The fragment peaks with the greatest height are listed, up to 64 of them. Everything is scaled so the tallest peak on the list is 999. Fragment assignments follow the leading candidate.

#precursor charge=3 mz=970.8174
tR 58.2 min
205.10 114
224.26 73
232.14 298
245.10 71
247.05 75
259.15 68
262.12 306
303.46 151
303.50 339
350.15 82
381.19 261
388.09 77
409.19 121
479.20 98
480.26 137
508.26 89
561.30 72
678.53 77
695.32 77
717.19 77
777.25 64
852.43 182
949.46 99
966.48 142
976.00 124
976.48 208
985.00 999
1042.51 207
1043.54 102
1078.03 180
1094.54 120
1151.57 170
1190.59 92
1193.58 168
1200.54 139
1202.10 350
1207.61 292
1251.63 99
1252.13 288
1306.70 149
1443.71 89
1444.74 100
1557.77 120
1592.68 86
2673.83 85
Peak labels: y2 at 232.14, y5 at 561.30, y8 at 852.43, y9 at 966.48, y10 at 1094.54, y11 at 1207.61, y12 at 1306.70, y14 at 1557.77, y18^2+ at 985.00, y19^2+ at 1042.51, y20^2+ at 1078.03, y21^2+ at 1151.57, y22^2+ at 1202.10, y23^2+ at 1251.63, b2 at 205.10, b3 at 262.12, b4 at 409.19, b5 at 508.26, y9-NH3 at 949.46, y11-NH3 at 1190.59, y18-H2O^2+ at 976.00, y18-NH3^2+ at 976.48, y22-NH3^2+ at 1193.58, a4 at 381.19, a5 at 480.26, y23^2+ M+1 at 1252.13
Peptide matches:
#1 GFGFVTFADPTNVNHVLQNGPHTLDGR - 99%
PTMs: none; Share of listed intensity explained: 74%; Backbone bonds with an ion: 16 of 26; Precursor neutral mass: 2909.430 Da

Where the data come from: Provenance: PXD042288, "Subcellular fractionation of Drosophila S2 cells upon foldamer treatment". The sample was prepared from Drosophila melanogaster. The sample: material: cultured cells; medium: Schneider's Drosophila medium; time: 48 h. Cleaved with trypsin. Instrument = Q Exactive HF; fragmentation = HCD.